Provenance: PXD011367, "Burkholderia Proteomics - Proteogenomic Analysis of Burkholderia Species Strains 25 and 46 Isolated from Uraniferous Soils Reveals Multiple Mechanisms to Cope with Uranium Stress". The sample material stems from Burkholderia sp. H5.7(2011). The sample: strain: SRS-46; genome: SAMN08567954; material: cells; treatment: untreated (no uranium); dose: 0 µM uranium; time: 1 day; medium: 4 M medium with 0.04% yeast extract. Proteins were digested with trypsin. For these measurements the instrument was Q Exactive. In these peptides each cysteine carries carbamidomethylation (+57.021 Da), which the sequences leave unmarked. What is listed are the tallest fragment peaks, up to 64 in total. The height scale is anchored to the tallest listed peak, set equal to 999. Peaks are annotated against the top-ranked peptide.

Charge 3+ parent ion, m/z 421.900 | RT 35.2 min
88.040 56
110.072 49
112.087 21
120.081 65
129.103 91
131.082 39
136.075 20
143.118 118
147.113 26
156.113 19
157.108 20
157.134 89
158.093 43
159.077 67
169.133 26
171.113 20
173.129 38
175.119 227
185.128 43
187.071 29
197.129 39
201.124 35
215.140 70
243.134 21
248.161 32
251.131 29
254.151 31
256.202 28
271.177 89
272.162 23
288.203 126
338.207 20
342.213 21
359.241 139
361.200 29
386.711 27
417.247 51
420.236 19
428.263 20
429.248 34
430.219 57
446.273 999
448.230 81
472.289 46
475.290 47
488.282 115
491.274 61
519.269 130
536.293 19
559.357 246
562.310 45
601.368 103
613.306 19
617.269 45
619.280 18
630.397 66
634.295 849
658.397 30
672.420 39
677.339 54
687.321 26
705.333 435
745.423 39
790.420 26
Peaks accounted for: 88.040: immonium D, 112.087: immonium R-NH3, 120.081: immonium F, 131.082: internal SA-CO, 157.108: y1-H2O, 157.134: internal AI-CO, 158.093: y1-NH3, 159.077: internal SA, 173.129: internal IS-CO, 175.119: y1, 185.128: internal AI, 187.071: internal AD, 201.124: internal IS, 251.131: b5-H2O++, 254.151: internal AIS-H2O, 271.177: y2-NH3, 272.162: internal AIS, 288.203: y2, 342.213: y3-NH3, 359.241: y3, 361.200: b3, 420.236: a4, 428.263: y4-H2O, 429.248: y4-NH3, 430.219: b4-H2O, 446.273: y4, 448.230: b4, 491.274: a5, 519.269: b5, 559.357: y5, 617.269: b6-NH3, 630.397: y6, 634.295: b6, 677.339: a7, 687.321: b7-H2O, 705.333: b7, 745.423: y7
Matches: {"RGFSADAISALR": "99%"}
PTMs: none; Chemical formula: C54H90N18O17; Theoretical neutral mass: 1262.6731 Da; Share of listed intensity explained: 79%; Bond coverage: 9 of 11; Protein match: Acyl-[acyl-carrier-protein]--UDP-N-acetylglucosamine O-acyltransferase (lpxA, A0AA88Z4A4); Order not shown by the fragments: R1-F3